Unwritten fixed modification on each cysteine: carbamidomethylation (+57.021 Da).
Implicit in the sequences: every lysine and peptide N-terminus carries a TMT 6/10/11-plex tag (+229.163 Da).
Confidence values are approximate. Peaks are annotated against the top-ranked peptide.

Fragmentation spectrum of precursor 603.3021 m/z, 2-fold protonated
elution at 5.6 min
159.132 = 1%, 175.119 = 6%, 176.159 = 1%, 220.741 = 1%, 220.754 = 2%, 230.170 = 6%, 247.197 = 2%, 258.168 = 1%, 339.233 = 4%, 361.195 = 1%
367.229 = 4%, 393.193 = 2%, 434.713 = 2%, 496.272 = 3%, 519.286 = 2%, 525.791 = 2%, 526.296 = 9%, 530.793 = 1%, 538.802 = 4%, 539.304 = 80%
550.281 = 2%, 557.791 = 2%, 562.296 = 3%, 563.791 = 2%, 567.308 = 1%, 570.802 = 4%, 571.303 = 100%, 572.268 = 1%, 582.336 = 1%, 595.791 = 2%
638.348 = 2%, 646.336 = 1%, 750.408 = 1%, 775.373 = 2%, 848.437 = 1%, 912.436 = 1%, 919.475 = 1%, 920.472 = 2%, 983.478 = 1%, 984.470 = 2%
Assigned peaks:
571.303  p-CH4SO(2+)
230.170  intact tag
175.119  y1
339.233  a1
367.229  b1
496.272  b2
393.193  b5(2+)
775.373  y7-CH4SO
638.348  b4
567.308  b3
646.336  y6-CH4SO
Peptide call: HEAAM[Oxidation]M[Oxidation]VR
Confidence in the match: 99%
Molecular formula: C46[13C]4H85N14[15N]O15S2; Monoisotopic mass: 1204.5896 Da; Protein match: Ribonuclease Y (rny, A0A6P1ZJR1); Protein's organism: Oceanidesulfovibrio marinus; Neutral mass: 1204.590 Da; Order not fixed by the main ion series: M6-V7

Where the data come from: Origin (species): Oceanidesulfovibrio marinus. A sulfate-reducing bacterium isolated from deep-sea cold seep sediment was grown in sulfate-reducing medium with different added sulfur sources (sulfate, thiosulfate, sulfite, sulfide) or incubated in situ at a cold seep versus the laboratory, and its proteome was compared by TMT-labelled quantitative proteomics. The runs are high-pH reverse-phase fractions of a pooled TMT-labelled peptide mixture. Experimental condition: run type: fraction series; strain: CS1; material: cells. Digestion: trypsin. Instrument: Q Exactive Plus, HCD.